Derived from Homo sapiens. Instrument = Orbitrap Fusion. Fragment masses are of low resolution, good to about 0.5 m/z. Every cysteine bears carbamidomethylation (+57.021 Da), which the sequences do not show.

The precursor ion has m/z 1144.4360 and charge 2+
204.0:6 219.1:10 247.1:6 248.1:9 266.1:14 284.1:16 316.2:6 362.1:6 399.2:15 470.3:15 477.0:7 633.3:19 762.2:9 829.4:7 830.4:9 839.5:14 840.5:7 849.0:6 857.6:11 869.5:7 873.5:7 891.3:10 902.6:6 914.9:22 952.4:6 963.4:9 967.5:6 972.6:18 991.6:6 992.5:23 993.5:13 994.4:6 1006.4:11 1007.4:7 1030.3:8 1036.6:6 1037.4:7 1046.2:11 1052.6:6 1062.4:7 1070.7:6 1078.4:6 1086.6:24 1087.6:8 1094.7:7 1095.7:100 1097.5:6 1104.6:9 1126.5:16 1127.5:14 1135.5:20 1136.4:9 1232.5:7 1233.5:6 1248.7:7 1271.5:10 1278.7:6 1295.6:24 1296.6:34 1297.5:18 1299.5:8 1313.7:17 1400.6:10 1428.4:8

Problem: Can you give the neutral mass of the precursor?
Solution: 2286.857 Da, calculated as (m/z − 1.00728) × 2.

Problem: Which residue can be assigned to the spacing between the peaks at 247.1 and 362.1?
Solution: The match is aspartate (D): gap 115.0, residue mass 115.0.

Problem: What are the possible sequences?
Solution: VFDDES(+79.97)DEK(+8.01)EDEEYADEK(+8.01) 99%

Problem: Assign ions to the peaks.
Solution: 1095.7 (p-H3PO4++), 914.9 (y_15-H3PO4++), 633.3 (y_5), 972.6 (y_16-H3PO4++), 284.1 (y_2), 470.3 (y_4), 399.2 (y_3), 266.1 (y_2-H2O), 1006.4 (y_8), 857.6 (y_14-H3PO4++), 1046.2 (y_17-H3PO4++), 891.3 (y_7), 1271.5 (y_10), 219.1 (a_2), 1400.6 (y_11), 762.2 (y_6), 1299.5 (b_11-H3PO4), 1428.4 (b_12-H3PO4), 1007.4 (y_8 M+1), 873.5 (y_7-H2O), 362.1 (b_3), 247.1 (b_2)

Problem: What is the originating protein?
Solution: 17S U2 SnRNP complex component HTATSF1 (HTATSF1, O43719), residues 637 to 654.

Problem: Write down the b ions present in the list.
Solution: b2 and b3.

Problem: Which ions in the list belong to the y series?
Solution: y2, y3, y4, y5, y6, y7, y8, y10 and y11.